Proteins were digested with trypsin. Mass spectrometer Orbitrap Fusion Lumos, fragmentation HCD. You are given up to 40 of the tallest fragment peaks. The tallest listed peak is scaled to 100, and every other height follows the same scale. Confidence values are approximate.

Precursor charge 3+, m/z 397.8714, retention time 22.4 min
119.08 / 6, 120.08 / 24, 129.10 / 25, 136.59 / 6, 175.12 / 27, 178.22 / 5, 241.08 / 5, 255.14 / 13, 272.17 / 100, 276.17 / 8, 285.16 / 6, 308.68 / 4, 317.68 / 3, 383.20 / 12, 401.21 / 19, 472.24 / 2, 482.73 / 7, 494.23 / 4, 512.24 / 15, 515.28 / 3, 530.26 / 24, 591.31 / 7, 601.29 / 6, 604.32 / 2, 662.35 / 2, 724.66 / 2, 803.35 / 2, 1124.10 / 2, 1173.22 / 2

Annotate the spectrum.
120.08 (imm. F); 136.59 (y2^2); 175.12 (y1); 255.14 (y2-17); 272.17 (y2); 276.17 (b2); 383.20 (y3-18); 401.21 (y3); 512.24 (y4-18); 530.26 (y4); 591.31 (b5); 601.29 (y5); 662.35 (b6); 803.35 (y7)

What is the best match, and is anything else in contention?
FKLSDAEEPR [0.98]